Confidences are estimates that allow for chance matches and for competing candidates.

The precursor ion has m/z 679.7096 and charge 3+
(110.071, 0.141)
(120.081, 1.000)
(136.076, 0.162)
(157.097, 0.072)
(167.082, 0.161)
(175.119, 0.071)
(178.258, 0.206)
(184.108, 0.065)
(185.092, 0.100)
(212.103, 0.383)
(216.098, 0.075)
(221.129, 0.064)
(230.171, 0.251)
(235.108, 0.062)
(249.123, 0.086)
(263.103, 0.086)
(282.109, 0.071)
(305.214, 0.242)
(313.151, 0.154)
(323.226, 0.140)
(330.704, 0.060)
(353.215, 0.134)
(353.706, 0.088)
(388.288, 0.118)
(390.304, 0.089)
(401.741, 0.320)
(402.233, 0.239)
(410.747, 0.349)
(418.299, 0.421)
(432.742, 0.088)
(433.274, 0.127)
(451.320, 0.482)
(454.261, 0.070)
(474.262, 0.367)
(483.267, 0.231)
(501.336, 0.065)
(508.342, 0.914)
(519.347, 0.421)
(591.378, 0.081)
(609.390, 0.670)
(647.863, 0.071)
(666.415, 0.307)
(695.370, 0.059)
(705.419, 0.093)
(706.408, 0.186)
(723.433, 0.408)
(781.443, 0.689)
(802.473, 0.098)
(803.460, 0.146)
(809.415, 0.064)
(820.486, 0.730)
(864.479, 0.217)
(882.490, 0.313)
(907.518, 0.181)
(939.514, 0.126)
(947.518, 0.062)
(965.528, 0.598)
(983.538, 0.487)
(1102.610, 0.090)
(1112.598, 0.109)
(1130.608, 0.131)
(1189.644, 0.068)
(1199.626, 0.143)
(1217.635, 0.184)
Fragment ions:
- 120.08: immonium F
- 508.34: y2
- 820.49: y5
- 781.44: b4
- 609.39: y3
- 965.53: b6-H2O
- 983.54: b6
- 451.32: y1
- 418.30: b1
- 519.35: b2
- 723.43: y4
- 212.10: internal PN
- 410.75: y5^2+
- 401.74: y5-H2O^2+
- 882.49: b5
- 666.42: b3
- 305.21: whole tag
- 402.23: y5-NH3^2+
- 864.48: b5-H2O
- 706.41: y4-NH3
- 1217.64: b8
- 907.52: y6
- 167.08: internal SP-H2O
- 313.15: internal PNT
- 803.46: y5-NH3
- 1199.63: b8-H2O
- 353.22: y4-H2O^2+
- 1130.61: b7
- 1112.60: b7-H2O
- 185.09: internal SP
- 802.47: y5-H2O
- 705.42: y4-H2O
- 1102.61: a7
- 390.30: a1
- 353.71: y4-NH3^2+
- 249.12: internal TF
- 263.10: internal FD
- 591.38: y3-H2O
- 216.10: internal NT
- 157.10: internal SP-CO
- 454.26: y6^2+
- 1189.64: a8
- 184.11: internal PN-CO
- 501.34: b2-H2O
- 221.13: internal TF-CO
- 235.11: internal FS
Rank 1: (+304.21)-LTFDTTFSPNTGK(+304.21), 99%
Elemental formula: C80[13C]14H147N17[15N]4O28; Calculated mass: 2036.1076 Da; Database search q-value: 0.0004; Species: Mus musculus

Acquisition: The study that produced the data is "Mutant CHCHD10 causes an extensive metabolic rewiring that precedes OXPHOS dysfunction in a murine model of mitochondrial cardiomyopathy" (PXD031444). Source species: Mus musculus. Proteolytic enzyme: trypsin. Data were collected with HCD fragmentation on Orbitrap Fusion Lumos.